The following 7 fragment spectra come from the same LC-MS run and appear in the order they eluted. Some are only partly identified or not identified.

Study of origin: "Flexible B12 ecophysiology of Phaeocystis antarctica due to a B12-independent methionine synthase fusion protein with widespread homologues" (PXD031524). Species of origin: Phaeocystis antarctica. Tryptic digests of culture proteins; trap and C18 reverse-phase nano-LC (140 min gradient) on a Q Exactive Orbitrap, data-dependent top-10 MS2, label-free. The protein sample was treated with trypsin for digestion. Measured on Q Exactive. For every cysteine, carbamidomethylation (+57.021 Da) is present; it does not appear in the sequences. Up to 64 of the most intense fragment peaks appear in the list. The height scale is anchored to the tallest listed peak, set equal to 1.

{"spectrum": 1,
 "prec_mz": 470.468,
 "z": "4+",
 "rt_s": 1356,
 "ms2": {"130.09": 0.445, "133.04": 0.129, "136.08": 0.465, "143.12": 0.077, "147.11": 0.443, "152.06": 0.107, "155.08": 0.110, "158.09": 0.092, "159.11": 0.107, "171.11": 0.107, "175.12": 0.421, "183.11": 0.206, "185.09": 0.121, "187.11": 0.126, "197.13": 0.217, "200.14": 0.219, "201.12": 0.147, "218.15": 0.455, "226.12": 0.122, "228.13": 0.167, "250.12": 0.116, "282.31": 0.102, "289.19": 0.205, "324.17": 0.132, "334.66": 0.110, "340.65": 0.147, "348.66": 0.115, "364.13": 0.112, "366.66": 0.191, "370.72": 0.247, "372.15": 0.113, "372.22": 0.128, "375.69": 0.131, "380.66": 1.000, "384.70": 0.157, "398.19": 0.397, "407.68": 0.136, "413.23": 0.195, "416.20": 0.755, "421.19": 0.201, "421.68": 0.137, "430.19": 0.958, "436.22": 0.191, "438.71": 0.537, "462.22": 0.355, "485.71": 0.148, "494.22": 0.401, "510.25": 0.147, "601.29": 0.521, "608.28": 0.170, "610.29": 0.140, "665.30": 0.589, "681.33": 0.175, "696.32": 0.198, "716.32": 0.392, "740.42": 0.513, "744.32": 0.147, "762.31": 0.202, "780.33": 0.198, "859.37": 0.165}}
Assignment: KAHMM(+31.99)EVQINGGDM(+15.99)AAK
Estimated probability: 55%
Competing matches: KAHM(+31.99)MEVQINGGDM(+15.99)AAK [30%]; other [15%]
Same sequence; the site is what is uncertain.
Labelled peaks (first sequence):
130.09  y1-NH3
147.11  y1
183.11  b2-NH3
200.14  b2
201.12  y2-NH3
218.15  y2
228.13  internal VQ
289.19  y3
372.15  b6-NH3²⁺
372.22  y4-CH4SO
380.66  b6²⁺
421.19  b7-H2O²⁺
421.68  b7-NH3²⁺
430.19  b7²⁺
436.22  y4
485.71  b8-NH3²⁺
494.22  b8²⁺
601.29  y7-CH4SO
608.28  y6
665.30  y7
762.31  y8-NH3

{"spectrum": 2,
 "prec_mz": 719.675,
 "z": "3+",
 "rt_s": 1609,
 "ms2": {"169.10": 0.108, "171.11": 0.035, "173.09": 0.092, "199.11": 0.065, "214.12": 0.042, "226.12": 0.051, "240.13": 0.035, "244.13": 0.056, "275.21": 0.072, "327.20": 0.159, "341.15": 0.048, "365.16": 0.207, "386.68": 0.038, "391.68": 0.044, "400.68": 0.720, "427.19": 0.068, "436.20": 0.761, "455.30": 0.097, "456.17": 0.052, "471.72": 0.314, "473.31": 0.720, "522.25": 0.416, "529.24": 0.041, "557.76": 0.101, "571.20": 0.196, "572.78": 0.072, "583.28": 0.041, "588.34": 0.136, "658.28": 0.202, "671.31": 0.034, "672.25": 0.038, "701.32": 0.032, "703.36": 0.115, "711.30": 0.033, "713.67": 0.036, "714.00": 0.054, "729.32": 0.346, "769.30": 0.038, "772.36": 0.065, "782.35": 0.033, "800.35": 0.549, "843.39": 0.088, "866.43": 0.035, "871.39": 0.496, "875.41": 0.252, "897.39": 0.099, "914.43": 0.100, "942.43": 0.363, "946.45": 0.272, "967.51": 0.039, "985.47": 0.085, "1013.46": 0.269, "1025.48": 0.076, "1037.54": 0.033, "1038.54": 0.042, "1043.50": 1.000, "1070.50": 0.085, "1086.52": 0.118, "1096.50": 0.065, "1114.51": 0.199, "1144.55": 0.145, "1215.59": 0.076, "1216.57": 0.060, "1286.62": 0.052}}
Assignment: no reliable match

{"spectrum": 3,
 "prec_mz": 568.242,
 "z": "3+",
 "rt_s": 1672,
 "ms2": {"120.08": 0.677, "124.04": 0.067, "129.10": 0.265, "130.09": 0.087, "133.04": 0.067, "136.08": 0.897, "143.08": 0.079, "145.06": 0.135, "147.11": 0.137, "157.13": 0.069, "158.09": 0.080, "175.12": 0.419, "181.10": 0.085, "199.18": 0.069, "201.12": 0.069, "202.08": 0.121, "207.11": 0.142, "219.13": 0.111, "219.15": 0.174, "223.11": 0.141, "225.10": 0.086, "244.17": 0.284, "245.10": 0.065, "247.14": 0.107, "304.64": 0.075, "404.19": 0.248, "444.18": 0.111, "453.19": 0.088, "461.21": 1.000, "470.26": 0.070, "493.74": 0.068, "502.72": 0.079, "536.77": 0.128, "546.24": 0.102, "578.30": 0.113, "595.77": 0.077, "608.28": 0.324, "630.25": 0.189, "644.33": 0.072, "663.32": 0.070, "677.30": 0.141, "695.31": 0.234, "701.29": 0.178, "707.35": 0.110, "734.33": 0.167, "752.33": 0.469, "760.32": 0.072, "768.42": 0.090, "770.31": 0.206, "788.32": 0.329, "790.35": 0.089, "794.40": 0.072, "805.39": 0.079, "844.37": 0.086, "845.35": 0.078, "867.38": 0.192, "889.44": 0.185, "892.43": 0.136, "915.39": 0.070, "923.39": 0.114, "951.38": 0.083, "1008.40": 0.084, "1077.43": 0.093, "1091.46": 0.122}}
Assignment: SGGM(+15.99)YVSHCEAQGFR at M+1
Estimated probability: 99%
Bond coverage: 10 of 14
Labelled peaks:
120.08  imm. F
133.04  imm. C(cam)
136.08  imm. Y
145.06  b2
158.09  y1-NH3
175.12  y1
202.08  b3
502.72  y8²⁺
546.24  y9²⁺
578.30  y5
595.77  y10²⁺
677.30  y11²⁺
707.35  y6
867.38  y7

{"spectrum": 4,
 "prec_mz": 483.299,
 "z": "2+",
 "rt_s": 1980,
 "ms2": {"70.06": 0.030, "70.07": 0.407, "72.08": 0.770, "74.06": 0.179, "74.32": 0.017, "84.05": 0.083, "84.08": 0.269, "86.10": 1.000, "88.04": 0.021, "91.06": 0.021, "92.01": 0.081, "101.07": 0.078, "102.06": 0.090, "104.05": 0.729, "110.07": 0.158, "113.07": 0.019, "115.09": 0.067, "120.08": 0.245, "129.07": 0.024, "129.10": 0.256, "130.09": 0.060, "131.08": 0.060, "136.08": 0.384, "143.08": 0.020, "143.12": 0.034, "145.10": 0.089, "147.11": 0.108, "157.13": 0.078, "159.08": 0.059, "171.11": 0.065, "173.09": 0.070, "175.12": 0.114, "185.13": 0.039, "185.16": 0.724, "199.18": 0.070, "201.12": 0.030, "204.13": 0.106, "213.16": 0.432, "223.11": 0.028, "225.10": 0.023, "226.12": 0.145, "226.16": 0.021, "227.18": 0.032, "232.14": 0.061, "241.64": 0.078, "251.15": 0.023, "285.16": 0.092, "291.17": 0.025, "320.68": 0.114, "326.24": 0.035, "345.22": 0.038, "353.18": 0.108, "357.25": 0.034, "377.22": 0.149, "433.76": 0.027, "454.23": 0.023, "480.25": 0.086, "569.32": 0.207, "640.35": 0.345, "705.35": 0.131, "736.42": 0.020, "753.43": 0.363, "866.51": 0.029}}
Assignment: VLLASHLGR
Estimated probability: 99%
Bond coverage: 8 of 8
Labelled peaks:
72.08  imm. V
86.10  imm. L/I
110.07  imm. H
131.08  internal AS-CO
143.12  internal LG-CO
157.13  internal LA-CO
159.08  internal AS
171.11  internal LG
175.12  y1
185.13  internal LA
185.16  a2
199.18  internal LL-CO
213.16  b2
225.10  internal SH
227.18  internal LL
232.14  y2
241.64  y4²⁺
251.15  internal HL
285.16  y5²⁺
320.68  y6²⁺
326.24  b3
345.22  y3
377.22  y7²⁺
433.76  y8²⁺
569.32  y5
640.35  y6
753.43  y7
866.51  y8

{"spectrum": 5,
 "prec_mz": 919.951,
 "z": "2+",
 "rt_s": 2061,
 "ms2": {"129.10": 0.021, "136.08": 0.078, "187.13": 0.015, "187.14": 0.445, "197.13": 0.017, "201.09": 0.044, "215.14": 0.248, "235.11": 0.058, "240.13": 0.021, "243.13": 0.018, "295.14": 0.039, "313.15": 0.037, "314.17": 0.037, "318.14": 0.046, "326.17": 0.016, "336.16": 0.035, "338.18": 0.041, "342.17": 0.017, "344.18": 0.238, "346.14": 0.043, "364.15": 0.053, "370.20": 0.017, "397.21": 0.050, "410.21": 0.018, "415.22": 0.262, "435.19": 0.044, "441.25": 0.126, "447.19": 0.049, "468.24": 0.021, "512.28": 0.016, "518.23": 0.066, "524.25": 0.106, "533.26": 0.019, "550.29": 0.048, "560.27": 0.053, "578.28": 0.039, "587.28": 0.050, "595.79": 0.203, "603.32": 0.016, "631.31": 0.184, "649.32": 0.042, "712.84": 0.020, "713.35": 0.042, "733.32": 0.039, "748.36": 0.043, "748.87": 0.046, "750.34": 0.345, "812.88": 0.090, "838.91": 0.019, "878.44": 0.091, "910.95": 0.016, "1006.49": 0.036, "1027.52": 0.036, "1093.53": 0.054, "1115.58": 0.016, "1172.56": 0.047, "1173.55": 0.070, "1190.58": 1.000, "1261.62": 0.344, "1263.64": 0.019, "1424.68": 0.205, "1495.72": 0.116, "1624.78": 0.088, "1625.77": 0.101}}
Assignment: TIEAYAPSQKPEGERY
Estimated probability: 99%
Bond coverage: 11 of 15
Labelled peaks:
136.08  imm. Y
187.14  a2
197.13  b2-H2O
201.09  internal EA
215.14  b2
235.11  internal AY
243.13  internal IE
295.14  internal PSQ-H2O
313.15  internal PSQ
314.17  internal IEA
326.17  b3-H2O
338.18  y2
344.18  b3
346.14  internal EAY-H2O
364.15  internal EAY
397.21  b4-H2O
415.22  b4
435.19  internal EAYA
441.25  internal PSQK
524.25  y4
550.29  a5
560.27  b5-H2O
578.28  b5
587.28  y10-NH3²⁺
595.79  y10²⁺
631.31  y11²⁺
649.32  b6
712.84  y12²⁺
733.32  y6-NH3
748.36  y13²⁺
748.87  y13²⁺+i
750.34  y6
812.88  y14²⁺
878.44  y7
910.95  precursor-H2O²⁺
1006.49  y8
1093.53  y9
1172.56  y10-H2O
1173.55  y10-NH3
1190.58  y10
1261.62  y11
1424.68  y12
1495.72  y13

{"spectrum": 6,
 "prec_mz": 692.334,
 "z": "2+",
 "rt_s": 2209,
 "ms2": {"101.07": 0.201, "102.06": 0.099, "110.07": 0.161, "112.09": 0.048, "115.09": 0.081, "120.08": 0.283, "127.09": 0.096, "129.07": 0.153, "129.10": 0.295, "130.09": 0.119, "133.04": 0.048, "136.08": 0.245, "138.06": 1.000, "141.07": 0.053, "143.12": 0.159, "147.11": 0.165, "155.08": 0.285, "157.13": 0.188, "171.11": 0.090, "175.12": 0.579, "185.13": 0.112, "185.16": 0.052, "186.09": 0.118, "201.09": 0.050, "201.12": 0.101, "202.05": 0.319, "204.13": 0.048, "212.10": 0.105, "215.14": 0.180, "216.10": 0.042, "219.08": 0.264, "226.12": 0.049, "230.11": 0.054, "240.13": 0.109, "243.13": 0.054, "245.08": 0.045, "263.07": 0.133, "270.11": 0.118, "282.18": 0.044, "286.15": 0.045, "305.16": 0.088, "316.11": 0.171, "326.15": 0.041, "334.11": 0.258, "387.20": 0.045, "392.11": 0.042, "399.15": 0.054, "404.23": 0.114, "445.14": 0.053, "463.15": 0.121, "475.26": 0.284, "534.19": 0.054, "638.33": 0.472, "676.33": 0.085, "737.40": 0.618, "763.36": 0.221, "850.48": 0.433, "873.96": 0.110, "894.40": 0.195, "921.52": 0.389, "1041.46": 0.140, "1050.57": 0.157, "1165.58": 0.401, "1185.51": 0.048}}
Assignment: GEM(+15.99)EALKAAEYR
Estimated probability: 80%
Competing matches: other [20%]
Labelled peaks:
102.06  imm. E
112.09  imm. R-NH3
136.08  imm. Y
175.12  y1
270.11  b3-CH4SO
334.11  b3
399.15  b4-CH4SO
445.14  b4-H2O
463.15  b4
534.19  b5
737.40  y6
850.48  y7
921.52  y8
1050.57  y9

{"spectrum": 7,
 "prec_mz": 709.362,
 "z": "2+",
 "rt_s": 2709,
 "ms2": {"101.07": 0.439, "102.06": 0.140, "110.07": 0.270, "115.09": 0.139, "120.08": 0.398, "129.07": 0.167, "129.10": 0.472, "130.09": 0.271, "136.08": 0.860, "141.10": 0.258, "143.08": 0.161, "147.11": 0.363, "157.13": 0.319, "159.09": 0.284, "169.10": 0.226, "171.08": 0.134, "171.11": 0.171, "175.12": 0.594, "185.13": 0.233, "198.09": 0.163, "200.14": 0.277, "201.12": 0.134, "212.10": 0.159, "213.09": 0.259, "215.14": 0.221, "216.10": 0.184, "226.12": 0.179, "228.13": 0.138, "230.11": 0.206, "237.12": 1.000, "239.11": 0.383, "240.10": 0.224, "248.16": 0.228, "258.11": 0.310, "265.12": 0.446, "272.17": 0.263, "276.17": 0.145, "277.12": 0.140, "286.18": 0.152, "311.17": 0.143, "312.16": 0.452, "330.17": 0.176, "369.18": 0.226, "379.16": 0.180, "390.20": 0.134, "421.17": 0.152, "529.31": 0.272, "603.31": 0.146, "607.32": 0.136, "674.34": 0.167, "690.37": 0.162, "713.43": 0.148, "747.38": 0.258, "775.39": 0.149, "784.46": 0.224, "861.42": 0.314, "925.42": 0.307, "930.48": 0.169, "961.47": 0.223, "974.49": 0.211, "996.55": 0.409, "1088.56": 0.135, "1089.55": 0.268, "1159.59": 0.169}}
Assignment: QEYPDAALPVASR at M+1
Estimated probability: 99%
Bond coverage: 6 of 12
Labelled peaks:
101.07  a1
102.06  imm. E
136.08  imm. Y
175.12  y1
230.11  a2
240.10  b2-H2O
258.11  b2
421.17  b3
529.31  y5
713.43  y7
784.46  y8
996.55  y10
1159.59  y11